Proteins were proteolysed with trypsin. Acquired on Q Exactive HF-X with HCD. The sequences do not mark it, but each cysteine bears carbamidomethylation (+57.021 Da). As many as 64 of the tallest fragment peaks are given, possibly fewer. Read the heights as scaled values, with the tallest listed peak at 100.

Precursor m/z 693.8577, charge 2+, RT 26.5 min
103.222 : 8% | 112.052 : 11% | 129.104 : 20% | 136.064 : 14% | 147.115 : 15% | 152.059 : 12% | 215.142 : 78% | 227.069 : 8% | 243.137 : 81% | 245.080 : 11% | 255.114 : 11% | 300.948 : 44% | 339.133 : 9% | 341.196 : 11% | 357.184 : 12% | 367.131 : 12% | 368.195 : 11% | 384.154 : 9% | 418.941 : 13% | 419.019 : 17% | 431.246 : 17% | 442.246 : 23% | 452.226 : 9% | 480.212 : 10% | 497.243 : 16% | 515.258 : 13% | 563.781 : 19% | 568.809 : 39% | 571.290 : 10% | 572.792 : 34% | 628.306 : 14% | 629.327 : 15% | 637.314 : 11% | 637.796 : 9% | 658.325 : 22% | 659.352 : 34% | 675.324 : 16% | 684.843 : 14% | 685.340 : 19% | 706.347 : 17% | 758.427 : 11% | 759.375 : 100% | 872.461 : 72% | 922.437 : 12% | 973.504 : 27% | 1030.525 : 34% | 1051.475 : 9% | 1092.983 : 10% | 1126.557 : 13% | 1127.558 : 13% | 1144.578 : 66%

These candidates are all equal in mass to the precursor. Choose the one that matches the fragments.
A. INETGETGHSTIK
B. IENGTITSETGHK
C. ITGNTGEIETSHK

Answer B: IENGTITSETGHK.

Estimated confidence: 0.99
Fragment ions:
y1 +K: 147.115
y3 +GH: 341.196
y4 +T: 442.246
y5 +E: 571.290
y6 +S: 658.325
y7 +T: 759.375
y8 +I: 872.461
y9 +T: 973.504
y10 +G: 1030.525
y11 +N: 1144.578
y11(2+): 572.792
y12(2+) +E: 637.314
b2 +IE: 243.137
b3 +N: 357.184
b5 +GT: 515.258
y1-H2O: 129.104
y11-H2O: 1126.557
y11-NH3: 1127.558
y11-H2O(2+): 563.781
y12-H2O(2+): 628.306
b5-H2O: 497.243
a2: 215.142
precursor-NH3(2+): 685.340